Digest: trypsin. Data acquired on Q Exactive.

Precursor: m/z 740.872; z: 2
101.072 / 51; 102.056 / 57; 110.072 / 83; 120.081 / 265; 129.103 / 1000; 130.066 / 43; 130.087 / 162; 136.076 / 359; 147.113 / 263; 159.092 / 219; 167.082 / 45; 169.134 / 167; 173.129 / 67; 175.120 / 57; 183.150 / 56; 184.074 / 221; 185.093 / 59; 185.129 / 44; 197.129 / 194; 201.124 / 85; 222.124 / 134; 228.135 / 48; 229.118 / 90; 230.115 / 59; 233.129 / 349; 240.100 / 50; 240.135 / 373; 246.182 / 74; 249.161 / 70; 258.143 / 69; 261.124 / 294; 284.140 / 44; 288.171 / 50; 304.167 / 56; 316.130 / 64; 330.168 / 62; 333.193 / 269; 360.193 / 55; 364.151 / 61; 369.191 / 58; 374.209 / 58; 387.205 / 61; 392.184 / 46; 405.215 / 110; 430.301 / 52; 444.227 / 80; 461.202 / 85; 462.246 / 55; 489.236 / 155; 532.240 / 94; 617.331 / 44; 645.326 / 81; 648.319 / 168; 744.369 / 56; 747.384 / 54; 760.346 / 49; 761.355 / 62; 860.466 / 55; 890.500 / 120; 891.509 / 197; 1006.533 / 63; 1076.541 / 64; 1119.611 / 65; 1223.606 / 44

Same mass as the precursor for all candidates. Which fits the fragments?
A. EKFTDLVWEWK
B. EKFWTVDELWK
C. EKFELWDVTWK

A, which is EKFTDLVWEWK. Compare the matched b and y ions: 9 for A, 6 for B and 6 for C.

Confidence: 90%
Annotation: 147.113 y1+; 333.193 y2+; 648.319 y4+; 747.384 y5+; 860.466 y6+; 1076.541 y8+; 1223.606 y9+; 258.143 b2+; 405.215 b3+; 129.103 y1-H2O+; 130.087 y1-NH3+; 444.227 y3-H2O+; 240.135 b2-H2O+; 387.205 b3-H2O+; 489.236 b4-NH3+; 102.056 a1+; 330.168 int(TDL); 364.151 int(FTD); 120.081 imm F; 159.092 imm W